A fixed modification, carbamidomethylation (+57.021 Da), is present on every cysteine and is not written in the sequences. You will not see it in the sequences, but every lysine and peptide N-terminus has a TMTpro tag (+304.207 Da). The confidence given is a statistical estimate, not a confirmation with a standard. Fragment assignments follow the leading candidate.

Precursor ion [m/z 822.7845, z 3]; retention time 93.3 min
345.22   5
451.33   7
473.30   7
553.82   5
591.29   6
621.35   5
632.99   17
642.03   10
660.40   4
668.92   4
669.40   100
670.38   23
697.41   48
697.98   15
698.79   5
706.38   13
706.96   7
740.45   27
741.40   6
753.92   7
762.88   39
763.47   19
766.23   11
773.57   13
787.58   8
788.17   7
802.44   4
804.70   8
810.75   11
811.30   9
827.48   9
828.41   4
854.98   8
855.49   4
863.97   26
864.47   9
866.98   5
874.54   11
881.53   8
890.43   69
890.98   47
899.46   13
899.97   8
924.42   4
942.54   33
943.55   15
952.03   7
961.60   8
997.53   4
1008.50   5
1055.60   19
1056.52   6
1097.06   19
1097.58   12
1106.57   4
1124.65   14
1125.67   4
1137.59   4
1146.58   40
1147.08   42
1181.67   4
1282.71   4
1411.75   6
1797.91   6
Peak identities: y3 345.22 | y4 473.30 | y6 669.40 | y7 740.45 | y8 827.48 | y9 942.54 | y10 1055.60 | b3 660.40 | b4 773.57 | b5 874.54 | b6 961.60 | b7 1124.65 | b8 1181.67 | b9 1282.71 | b9²⁺ 642.03 | b10 1411.75 | b10²⁺ 706.38 | b11²⁺ 762.88 | b13²⁺ 863.97 | b14 1797.91 | b14²⁺ 899.46 | b16²⁺ 997.53 | b18²⁺ 1097.06 | b19²⁺ 1147.08 | y9-H2O 924.42 | b7-H2O 1106.57 | b10-H2O²⁺ 697.41 | b12-H2O²⁺ 811.30 | b13-H2O²⁺ 854.98 | b14-H2O²⁺ 890.43 | b19-H2O²⁺ 1137.59 | y6 isotope 670.38 | y7 isotope 741.40 | y8 isotope 828.41 | y10 isotope 1056.52 | b7 isotope 1125.67
Proposed peptides:
1. LELLTSYGTEIDSAPVQAVR | confident, 99%
PTMs: only the fixed ones
Elemental formula: C103[13C]7H181N25[15N]2O36
Precursor mass error: -0.9 ppm
Explained intensity: 67%
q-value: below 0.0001
From protein: Uncharacterized protein (KY5_0846, A0A291Q316)
Position in protein: 33-52

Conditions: The analysed material came from Streptomyces formicae. Experimental condition: material: whole-cell biomass; medium: SFM agar; time: 5 days growth. Protease used: trypsin. Instrument used: Orbitrap Eclipse. Fragmentation used: CID. MS2 resolution: low (0.5 m/z tolerance).